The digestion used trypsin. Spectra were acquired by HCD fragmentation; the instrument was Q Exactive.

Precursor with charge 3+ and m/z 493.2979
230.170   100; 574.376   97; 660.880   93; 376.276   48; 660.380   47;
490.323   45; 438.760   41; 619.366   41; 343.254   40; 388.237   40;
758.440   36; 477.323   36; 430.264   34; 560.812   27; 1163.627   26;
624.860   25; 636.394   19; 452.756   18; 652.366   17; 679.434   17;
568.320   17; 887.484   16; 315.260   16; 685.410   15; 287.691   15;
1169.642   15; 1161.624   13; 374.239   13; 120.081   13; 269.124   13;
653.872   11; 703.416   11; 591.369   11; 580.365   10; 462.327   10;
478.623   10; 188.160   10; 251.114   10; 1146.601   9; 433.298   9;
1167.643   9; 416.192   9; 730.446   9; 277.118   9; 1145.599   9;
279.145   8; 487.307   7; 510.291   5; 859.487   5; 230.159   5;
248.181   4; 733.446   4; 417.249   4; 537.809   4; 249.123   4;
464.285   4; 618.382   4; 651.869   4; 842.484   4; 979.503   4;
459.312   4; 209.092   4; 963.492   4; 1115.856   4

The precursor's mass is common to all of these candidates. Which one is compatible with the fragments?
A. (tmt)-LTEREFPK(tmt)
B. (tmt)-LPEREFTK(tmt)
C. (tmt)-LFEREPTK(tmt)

Answer: C

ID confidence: almost certain
Fragment matches: 376.276 [y1]; 477.323 [y2]; 574.376 [y3]; 287.691 [y3++]; 703.416 [y4]; 430.264 [y5++]; 568.320 [y7++]; 343.254 [b1]; 490.323 [b2]; 619.366 [b3]; 388.237 [b4++]; 452.756 [b5++]; 459.312 [y2-H2O]; 230.159 [y2-H2O++]; 685.410 [y4-H2O]; 758.440 [b4-NH3]; 887.484 [b5-NH3]; 315.260 [a1]; 462.327 [a2]; 591.369 [a3]; 249.123 [int FE-CO]; 277.118 [int FE]; 120.081 [F immonium]; 230.170 [intact tag]